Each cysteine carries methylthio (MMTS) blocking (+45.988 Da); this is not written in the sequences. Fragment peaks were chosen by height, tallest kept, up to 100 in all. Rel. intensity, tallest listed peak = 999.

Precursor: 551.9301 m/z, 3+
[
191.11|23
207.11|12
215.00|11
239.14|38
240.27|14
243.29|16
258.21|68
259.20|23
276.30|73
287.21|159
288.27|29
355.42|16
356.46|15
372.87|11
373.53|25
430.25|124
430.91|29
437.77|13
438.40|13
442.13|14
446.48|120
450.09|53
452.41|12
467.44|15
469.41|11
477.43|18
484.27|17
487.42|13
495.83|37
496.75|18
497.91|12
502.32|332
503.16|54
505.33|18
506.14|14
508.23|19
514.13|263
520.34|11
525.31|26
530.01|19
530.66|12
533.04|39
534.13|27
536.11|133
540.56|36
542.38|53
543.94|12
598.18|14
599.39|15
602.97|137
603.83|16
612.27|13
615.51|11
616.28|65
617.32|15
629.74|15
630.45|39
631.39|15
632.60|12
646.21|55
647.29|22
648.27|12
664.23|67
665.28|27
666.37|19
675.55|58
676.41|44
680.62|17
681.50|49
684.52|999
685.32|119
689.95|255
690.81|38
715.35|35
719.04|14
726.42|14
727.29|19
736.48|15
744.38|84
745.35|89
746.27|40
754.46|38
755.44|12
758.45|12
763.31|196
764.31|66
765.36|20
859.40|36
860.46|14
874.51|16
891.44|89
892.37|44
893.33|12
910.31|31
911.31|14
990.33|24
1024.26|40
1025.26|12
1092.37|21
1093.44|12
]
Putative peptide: CHYTLVFNKPEEK
Match confidence: 99%
Lower-ranked matches: none close
Modified residues: only the fixed ones
Elemental formula: C74H112N18O21S2
Monoisotopic mass: 1652.7691 Da
Error: -0.4 ppm
Share of listed intensity explained: 58%
Backbone bonds with an ion: 9 of 12
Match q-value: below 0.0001
Protein match: Ubiquitin-like domain-containing protein (BEMITA_LOCUS9378, A0A9P0F5L3)
Order not shown by the fragments: C1-H2, T4-L5, P10-E11
Interpreted peaks:
mz,ion
258.21,y2-H2O
287.21,b2
446.48,y7^2
450.09,b3
495.83,y8^2
502.32,y4
503.16,y4+i
602.97,y10^2
630.45,y5
631.39,y5+i
646.21,b5-H2O
647.29,b5-H2O+i
664.23,b5
665.28,b5+i
684.52,y11^2
689.95,b11^2
744.38,y6
745.35,b6-H2O or b12-H2O^2
754.46,b12^2
763.31,b6
764.31,b6+i
891.44,y7
910.31,b7
911.31,b7+i

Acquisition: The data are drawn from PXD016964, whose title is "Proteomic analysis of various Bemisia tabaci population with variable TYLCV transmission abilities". Source organism: Bemisia tabaci. The sample: material: whole adult insects; medium: cotton seedlings. The digest was prepared with trypsin. The instrument used was LTQ Orbitrap Velos. Expect fragment mass errors of up to 0.5 m/z.